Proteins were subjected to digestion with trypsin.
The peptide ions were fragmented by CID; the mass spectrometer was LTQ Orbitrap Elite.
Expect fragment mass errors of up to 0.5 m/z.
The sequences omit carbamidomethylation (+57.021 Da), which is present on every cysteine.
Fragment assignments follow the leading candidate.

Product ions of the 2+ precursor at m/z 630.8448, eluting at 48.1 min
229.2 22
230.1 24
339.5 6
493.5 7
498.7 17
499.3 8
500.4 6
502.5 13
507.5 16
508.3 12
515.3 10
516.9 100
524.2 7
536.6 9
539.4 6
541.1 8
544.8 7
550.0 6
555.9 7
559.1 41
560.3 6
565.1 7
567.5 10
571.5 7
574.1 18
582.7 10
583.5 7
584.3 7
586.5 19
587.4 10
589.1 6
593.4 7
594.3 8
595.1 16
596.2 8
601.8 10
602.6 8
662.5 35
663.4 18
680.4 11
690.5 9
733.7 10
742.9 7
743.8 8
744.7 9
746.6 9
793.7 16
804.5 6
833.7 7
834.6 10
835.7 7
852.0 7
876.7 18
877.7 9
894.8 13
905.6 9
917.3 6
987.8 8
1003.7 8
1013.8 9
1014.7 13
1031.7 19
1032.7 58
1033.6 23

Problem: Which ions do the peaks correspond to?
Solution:
y5 515.3
y6 +A 586.5
y8 +TF 834.6
y10 +PT 1032.7
b2 or y2 229.2
y10(2+) or b10(2+) 516.9
y8+i 835.7
y10+i 1033.6

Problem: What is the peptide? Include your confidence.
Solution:
1) IDPTTFASAKPL | very strong, 99%

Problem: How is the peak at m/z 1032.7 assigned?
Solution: It is y10 at m/z 1032.7: the last 10 residues (PTTFASAKPL), charge 1+.